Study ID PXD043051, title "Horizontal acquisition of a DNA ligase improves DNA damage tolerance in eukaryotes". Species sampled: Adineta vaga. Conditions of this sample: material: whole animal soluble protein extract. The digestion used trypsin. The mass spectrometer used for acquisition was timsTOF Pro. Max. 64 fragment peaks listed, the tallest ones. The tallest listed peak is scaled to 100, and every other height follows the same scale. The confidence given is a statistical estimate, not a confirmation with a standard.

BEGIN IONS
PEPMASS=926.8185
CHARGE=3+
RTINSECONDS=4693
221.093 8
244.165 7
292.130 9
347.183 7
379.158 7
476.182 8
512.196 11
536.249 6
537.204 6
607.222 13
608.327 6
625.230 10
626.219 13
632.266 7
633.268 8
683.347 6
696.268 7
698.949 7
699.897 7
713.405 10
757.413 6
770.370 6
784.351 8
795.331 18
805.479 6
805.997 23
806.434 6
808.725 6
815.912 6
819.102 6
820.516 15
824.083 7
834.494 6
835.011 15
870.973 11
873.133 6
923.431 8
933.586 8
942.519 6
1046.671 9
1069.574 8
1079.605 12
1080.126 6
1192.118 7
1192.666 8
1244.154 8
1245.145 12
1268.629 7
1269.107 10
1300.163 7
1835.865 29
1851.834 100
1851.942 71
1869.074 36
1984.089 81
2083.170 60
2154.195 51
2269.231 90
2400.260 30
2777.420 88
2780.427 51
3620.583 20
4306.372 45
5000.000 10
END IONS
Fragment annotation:
244.165  y2
820.516  y7
933.586  y8
1046.671  y9
805.997  y14++
834.494  y15++
1869.074  y17
1984.089  y18
2083.170  y19
2154.195  y20
2269.231  y21
2400.260  y22
1244.154  y23++
221.093  b2
292.130  b3
379.158  b4
625.230  b6
696.268  b7
795.331  b8
923.431  b18++
1192.118  y22-NH3++
607.222  b6-H2O
Suggested sequence: YGASMDAVDSNGNTVLHLLVIHNLPK [99%]
Modified residues: none; Chemical formula: C122H196N34O38S; Calculated monoisotopic mass: 2777.4170 Da; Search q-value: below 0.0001